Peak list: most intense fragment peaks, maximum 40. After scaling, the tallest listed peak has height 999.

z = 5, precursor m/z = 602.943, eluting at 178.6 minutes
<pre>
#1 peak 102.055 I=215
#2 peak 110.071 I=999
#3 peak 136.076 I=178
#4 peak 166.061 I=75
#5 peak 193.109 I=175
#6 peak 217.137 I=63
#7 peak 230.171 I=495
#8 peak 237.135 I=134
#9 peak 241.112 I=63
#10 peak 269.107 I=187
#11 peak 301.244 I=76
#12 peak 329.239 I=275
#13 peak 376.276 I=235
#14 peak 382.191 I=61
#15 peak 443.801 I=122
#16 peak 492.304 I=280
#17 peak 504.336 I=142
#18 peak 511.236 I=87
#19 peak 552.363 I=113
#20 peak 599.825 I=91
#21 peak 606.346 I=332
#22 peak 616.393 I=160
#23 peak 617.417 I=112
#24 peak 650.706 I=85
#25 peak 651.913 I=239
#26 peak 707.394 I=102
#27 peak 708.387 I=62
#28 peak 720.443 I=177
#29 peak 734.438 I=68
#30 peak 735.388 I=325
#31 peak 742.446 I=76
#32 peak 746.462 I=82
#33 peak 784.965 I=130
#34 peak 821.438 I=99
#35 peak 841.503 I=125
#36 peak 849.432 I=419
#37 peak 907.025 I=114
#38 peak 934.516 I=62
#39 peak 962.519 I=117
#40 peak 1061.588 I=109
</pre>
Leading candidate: [TMT6plex]-VYNENLVHMIEHAQK[TMT6plex]ELQK[TMT6plex]
ID confidence: 99%
Chemical formula: C126[13C]12H223N32[15N]3O37S
Matched intensity: 91%
Bonds covered: 18 of 18
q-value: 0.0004
Protein match: Pre-mRNA-splicing factor SPF27 (Bcas2, Q9D287)
Protein positions: 137-155
Measured neutral mass: 3009.679 Da
Matched peaks: 376.28 (y1 +K[TMT6plex]) | 504.34 (y2 +Q) | 617.42 (y3 +L) | 746.46 (y4 +E) | 552.36 (y5++ +K[TMT6plex]) | 616.39 (y6++ +Q) | 651.91 (y7++ +A) | 720.44 (y8++ +H) | 784.97 (y9++ +E) | 841.50 (y10++ +I) | 907.03 (y11++ +M) | 650.71 (y12+++ +H) | 329.24 (b1 +[TMT6plex]-V) | 492.30 (b2 +Y) | 606.35 (b3 +N) | 735.39 (b4 +E) | 849.43 (b5 +N) | 962.52 (b6 +L) | 1061.59 (b7 +V) | 599.83 (b8++ +H) | 301.24 (a1) | 707.39 (a4) | 821.44 (a5) | 934.52 (a6) | 237.14 (int(VH)) | 241.11 (int(HM-CO)) | 269.11 (int(HM)) | 382.19 (int(HMI)) | 511.24 (int(HMIE)) | 102.06 (immonium E) | 110.07 (immonium H) | 136.08 (immonium Y) | 230.17 (intact tag)

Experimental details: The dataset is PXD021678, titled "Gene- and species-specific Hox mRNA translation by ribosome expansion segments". The sample derives from Mus musculus. Experimental condition: strain: C3H/10T1/2; material: cell lysate; extract: 4xS1m aptamer RNA pulldown, RNase A eluate. Protease: trypsin. Acquired on LTQ Orbitrap Elite with HCD.